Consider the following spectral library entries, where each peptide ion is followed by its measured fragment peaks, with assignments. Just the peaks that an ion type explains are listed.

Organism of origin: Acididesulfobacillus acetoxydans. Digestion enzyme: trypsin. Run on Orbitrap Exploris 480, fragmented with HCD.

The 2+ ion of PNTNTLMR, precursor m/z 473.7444
104.053/9 <imm(M)>
175.120/21 <y1>
184.109/12 <a2>
212.104/33 <b2>
306.160/11 <y2>
313.152/6 <b3>
416.707/5 <y7-NH3^2>
419.247/8 <y3>
464.737/13 <p-H2O^2>
465.233/20 <p-NH3^2>
520.296/21 <y4>
634.338/26 <y5>
735.386/73 <y6>
831.420/14 <y7-H2O>
832.402/30 <y7-NH3>
849.430/100 <y7>
ID confidence: 99%

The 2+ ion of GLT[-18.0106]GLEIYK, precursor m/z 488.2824
129.103/84 <y1-H2O>
130.087/56 <y1-NH3>
136.076/80 <imm(Y)>
143.119/38 <a2>
147.113/100 <y1>
171.114/11 <b2>
254.151/12 <b3>
283.177/14 <a4>
292.167/11 <y2-H2O>
300.157/10 <internal-GLE>
310.177/75 <y2>
311.176/28 <b4>
383.193/11 <internal-T[-18.0106]GLE>
396.261/16 <a5>
403.229/21 <y7^2>
423.263/28 <y3>
424.258/31 <b5>
459.770/28 <y8^2>
534.292/10 <y4-H2O>
535.291/15 <b6-H2O>
552.306/39 <y4>
553.302/81 <b6>
638.393/23 <a7>
665.392/28 <y5>
666.386/60 <b7>
722.414/50 <y6>
829.450/16 <b8>
ID confidence: 90%

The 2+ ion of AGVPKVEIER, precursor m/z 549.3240
101.072/2 <a2>
102.056/1 <imm(E)>
129.067/2 <b2>
169.135/3 <internal-VP-CO>
175.120/8 <y1>
197.131/2 <internal-VP>
200.141/1 <a3>
226.156/17 <internal-PK>
228.135/4 <b3>
325.227/4 <internal-VPK>
378.721/2 <y6-NH3^2>
387.231/11 <y6^2>
417.247/5 <y3>
427.249/2 <y7-NH3^2>
435.758/100 <y7^2>
454.270/1 <internal-PKVE>
485.293/4 <y8^2>
513.809/3 <y9^2>
546.291/15 <y4>
645.360/43 <y5>
696.398/2 <internal-PKVEIE>
773.456/18 <y6>
853.480/2 <y7-NH3>
870.509/68 <y7>
ID confidence: 99%